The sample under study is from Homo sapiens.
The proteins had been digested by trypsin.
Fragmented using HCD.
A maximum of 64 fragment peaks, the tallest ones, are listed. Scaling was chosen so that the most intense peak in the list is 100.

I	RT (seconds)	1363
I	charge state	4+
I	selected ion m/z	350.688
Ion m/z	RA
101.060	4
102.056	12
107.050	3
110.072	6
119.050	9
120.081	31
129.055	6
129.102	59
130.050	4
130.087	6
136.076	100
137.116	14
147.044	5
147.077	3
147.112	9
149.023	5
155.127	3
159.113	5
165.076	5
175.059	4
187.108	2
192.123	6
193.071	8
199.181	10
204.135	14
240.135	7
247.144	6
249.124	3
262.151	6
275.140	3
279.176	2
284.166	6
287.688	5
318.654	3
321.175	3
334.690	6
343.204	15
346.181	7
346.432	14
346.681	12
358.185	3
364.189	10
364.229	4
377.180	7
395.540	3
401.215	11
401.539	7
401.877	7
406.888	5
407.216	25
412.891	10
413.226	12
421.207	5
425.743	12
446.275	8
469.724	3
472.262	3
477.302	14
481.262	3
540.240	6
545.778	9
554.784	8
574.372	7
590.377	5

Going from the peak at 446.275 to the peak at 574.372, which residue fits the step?
The gap comes to 128.097. The residue that fits is lysine (K), residue mass 128.095.

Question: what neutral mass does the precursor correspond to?
That works out to 1398.723 Da: (m/z − 1.00728) × 4.

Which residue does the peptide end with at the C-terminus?
Residue: lysine (K).

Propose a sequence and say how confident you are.
YKEEFEKNKGK (confident)

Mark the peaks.
y1 (147.112), y2 (204.135), y4 (446.275), y5 (574.372), y5²⁺ (287.688), y5³⁺ (192.123), y7²⁺ (425.743), y7³⁺ (284.166), y9²⁺ (554.784), y10³⁺ (412.891), b3 (421.207), y1-H2O (129.102), y1-NH3 (130.087), y2-NH3 (187.108), y5-NH3²⁺ (279.176), y6-H2O²⁺ (343.204), y8-H2O²⁺ (481.262), y9-H2O²⁺ (545.778), b2-NH3 (275.140), precursor-H2O⁴⁺ (346.181), precursor-NH3⁴⁺ (346.432), imm. E (102.056), imm. F (120.081), imm. Y (136.076), precursor-NH3⁴⁺ 13C (346.681), y10³⁺ 13C (413.226)

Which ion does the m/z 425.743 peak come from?
The ion y7²⁺ accounts for m/z 425.743: the last 7 residues (FEKNKGK), charge 2+.